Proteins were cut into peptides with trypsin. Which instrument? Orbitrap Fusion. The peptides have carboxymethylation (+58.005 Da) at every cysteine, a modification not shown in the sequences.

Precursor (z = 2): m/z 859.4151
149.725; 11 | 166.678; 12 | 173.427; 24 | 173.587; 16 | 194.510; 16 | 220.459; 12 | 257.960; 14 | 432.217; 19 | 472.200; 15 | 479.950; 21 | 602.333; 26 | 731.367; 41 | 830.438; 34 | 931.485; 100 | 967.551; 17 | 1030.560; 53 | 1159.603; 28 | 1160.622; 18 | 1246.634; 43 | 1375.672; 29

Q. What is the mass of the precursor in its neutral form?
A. It comes to 1716.816 Da, via (m/z − 1.00728) × 2.

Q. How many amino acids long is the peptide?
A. The peptide is 17 residues long.

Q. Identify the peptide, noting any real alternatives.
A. VGGEESEVTVEGLEAGR
Confidence: 99%
Other candidates: nothing close

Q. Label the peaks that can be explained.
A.
m/z 432.22: y4
m/z 602.33: y6
m/z 731.37: y7
m/z 830.44: y8
m/z 931.49: y9
m/z 1030.56: y10
m/z 1159.60: y11
m/z 1246.63: y12
m/z 1375.67: y13
m/z 472.20: b5

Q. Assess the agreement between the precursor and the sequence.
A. Error in ppm: -0.6 (calculated m/z 859.4156).

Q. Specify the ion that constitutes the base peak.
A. Assignment for m/z 931.485: y9, i.e. the last 9 residues (TVEGLEAGR), charge 1+.

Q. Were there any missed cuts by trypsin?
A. Count: 0.